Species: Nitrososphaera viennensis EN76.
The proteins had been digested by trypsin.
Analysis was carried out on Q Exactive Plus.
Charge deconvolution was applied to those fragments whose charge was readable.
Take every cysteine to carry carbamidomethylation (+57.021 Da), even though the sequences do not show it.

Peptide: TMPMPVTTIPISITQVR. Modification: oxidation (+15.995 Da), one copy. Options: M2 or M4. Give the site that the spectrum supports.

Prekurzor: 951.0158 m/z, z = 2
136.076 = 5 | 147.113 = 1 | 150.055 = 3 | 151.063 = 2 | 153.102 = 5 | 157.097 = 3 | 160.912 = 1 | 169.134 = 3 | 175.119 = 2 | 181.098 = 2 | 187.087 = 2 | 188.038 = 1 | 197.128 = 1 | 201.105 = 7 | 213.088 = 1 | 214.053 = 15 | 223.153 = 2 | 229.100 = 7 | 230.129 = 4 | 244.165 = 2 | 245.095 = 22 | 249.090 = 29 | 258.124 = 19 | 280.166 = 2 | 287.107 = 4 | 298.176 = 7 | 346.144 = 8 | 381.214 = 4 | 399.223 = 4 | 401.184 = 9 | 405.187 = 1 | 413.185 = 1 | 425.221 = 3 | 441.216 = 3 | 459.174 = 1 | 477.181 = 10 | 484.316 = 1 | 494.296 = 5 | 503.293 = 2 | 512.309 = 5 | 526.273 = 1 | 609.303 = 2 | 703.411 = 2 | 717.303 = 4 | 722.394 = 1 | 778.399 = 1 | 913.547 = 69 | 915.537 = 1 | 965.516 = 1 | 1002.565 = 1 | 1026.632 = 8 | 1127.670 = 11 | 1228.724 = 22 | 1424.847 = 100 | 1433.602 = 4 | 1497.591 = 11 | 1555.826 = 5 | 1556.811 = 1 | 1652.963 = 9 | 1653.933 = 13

Looking at b2 at 249.090 and b3 at 346.144, the match is with M2, not with M4. Site assignment: M2 (TM(ox)PMPVTTIPISITQVR).

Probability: 99%
Fragment assignments:
* 169.134 = internal-PV-CO
* 175.119 = y1
* 197.128 = internal-PV
* 201.105 = internal-PM-CO
* 229.100 = internal-PM
* 245.095 = internal-M(ox)P
* 249.090 = b2
* 280.166 = internal-PVT-H2O
* 298.176 = internal-PVT
* 346.144 = b3
* 399.223 = internal-PVTT
* 413.185 = b4-CH4SO
* 425.221 = internal-PMPV
* 459.174 = b4-H2O
* 477.181 = b4
* 503.293 = y4
* 512.309 = internal-PVTTI
* 526.273 = internal-PMPVT
* 609.303 = b6-CH4SO
* 703.411 = y6
* 913.547 = y8
* 1026.632 = y9
* 1127.670 = y10
* 1228.724 = y11
* 1424.847 = y13